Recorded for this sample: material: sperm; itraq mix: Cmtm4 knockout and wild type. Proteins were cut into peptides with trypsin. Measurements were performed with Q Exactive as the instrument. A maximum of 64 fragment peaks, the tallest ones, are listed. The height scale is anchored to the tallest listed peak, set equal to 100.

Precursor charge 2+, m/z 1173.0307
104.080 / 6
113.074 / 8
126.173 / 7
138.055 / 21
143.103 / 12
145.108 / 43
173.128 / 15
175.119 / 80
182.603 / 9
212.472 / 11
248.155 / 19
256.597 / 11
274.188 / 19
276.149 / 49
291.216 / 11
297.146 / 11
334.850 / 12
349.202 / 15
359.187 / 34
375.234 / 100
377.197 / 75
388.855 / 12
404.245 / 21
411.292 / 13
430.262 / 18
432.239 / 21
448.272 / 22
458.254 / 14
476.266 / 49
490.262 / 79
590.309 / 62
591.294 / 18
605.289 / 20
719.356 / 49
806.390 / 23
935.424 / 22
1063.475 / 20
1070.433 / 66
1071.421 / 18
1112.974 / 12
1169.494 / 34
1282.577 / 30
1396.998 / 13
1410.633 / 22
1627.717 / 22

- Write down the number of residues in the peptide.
  Its length is 19 residues.

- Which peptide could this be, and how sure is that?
  [iTRAQ4plex]-MTVNESEQLVSC[Carbamidomethyl]SMDDTVR (prob. 99%)

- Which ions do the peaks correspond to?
  175.119 [y1 +R]; 274.188 [y2 +V]; 375.234 [y3 +T]; 490.262 [y4 +D]; 605.289 [y5 +D]; 1070.433 [y9]; 1169.494 [y10 +V]; 1282.577 [y11 +L]; 1410.633 [y12 +Q]; 276.149 [b1 +[iTRAQ4plex]-M]; 377.197 [b2 +T]; 476.266 [b3 +V]; 590.309 [b4 +N]; 719.356 [b5 +E]; 806.390 [b6 +S]; 935.424 [b7 +E]; 1063.475 [b8 +Q]; 359.187 [b2-H2O]; 458.254 [b3-H2O]; 248.155 [a1]; 349.202 [a2]; 448.272 [a3]; 145.108 [cleaved tag]

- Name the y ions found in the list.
  y1, y2, y3, y4, y5, y9, y10, y11 and y12.

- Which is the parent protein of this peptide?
  WD repeat-containing protein 1 (Wdr1, O88342), residues 371 to 389.